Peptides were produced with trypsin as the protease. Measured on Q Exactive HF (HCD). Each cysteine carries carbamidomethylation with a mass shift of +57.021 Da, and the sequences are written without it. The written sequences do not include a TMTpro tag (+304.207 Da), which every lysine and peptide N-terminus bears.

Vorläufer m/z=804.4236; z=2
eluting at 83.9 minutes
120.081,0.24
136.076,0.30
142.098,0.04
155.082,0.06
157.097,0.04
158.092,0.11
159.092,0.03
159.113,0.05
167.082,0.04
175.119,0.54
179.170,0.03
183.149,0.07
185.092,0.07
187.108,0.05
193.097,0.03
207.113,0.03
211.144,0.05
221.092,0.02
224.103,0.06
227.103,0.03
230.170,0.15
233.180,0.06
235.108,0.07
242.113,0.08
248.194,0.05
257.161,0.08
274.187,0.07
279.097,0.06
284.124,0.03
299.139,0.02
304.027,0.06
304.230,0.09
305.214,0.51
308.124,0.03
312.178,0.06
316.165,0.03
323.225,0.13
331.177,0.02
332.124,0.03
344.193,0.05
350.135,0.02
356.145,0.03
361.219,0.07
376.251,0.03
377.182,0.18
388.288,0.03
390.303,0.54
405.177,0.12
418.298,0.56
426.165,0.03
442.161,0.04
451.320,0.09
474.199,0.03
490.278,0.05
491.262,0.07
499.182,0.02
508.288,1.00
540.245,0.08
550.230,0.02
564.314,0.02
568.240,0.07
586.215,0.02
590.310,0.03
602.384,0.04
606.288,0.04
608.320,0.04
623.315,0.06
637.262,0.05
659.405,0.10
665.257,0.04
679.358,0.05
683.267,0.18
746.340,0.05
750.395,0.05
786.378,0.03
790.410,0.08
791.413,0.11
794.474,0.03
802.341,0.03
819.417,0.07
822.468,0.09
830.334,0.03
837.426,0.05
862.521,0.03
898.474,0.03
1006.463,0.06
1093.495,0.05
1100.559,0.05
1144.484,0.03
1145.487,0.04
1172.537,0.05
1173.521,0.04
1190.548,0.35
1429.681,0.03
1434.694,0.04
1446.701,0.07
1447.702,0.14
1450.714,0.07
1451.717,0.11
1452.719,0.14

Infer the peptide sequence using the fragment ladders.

Given a precursor m/z of 804.4236 and a charge of 2+, the neutral mass equals 1606.833 Da.

We read the y series from the C-terminus, starting from water plus a proton (19.018):
y1 175.119: +156.101 = R
y2 274.187: +99.068 = V
y3 361.219: +87.032 = S
y4 508.288: +147.069 = F
y5 623.315: +115.027 = D
y6 786.378: +163.063 = Y
y8 1006.463: +220.085 = a gap that could be G + Y
y9 1093.495: +87.032 = S
y10 1190.548: +97.053 = P
Step from the last y ion to MH+: 417.29 = L/I with the terminal +304.21

b series, reading in from the N-terminus, initial value a proton (1.007):
b1 418.298: +417.291 = L/I with the terminal +304.21
b3 602.384: +184.086 = a gap that could be P + S
b4 659.405: +57.021 = G
b5 822.468: +163.063 = Y
b7 1100.559: +278.091 = a gap that could be D + Y, or F + M, or M + M(+15.99)

LPSGYYDFSVR, calculated mass 1606.832 Da, is the peptide that was matched. Telling L from I takes more than these masses.

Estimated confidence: 0.99
Peaks accounted for: 120.081 -> imm. F; 136.076 -> imm. Y; 157.097 -> int(PS-CO); 158.092 -> y1-NH3; 159.113 -> int(SV-CO); 167.082 -> int(PS-H2O); 175.119 -> y1; 185.092 -> int(PS); 187.108 -> int(SV); 193.097 -> int(GY-CO); 207.113 -> int(FS-CO); 221.092 -> int(GY); 224.103 -> int(PSG-H2O); 235.108 -> int(FS); 242.113 -> int(PSG); 257.161 -> y2-NH3; 274.187 -> y2; 279.097 -> int(YD); 305.214 -> cleaved tag; 308.124 -> int(SGY); 332.124 -> int(DFS-H2O); 344.193 -> y3-NH3; 350.135 -> int(DFS); 361.219 -> y3; 390.303 -> a1; 405.177 -> int(PSGY); 418.298 -> b1; 426.165 -> int(YDF); 442.161 -> int(YYD); 490.278 -> y4-H2O; 491.262 -> y4-NH3; 499.182 -> int(GYYD); 508.288 -> y4; 568.240 -> int(PSGYY); 602.384 -> b3; 606.288 -> y5-NH3; 623.315 -> y5; 659.405 -> b4; 683.267 -> int(PSGYYD); 786.378 -> y6; 794.474 -> a5; 822.468 -> b5; 1006.463 -> y8; 1093.495 -> y9; 1100.559 -> b7; 1172.537 -> y10-H2O; 1173.521 -> y10-NH3; 1190.548 -> y10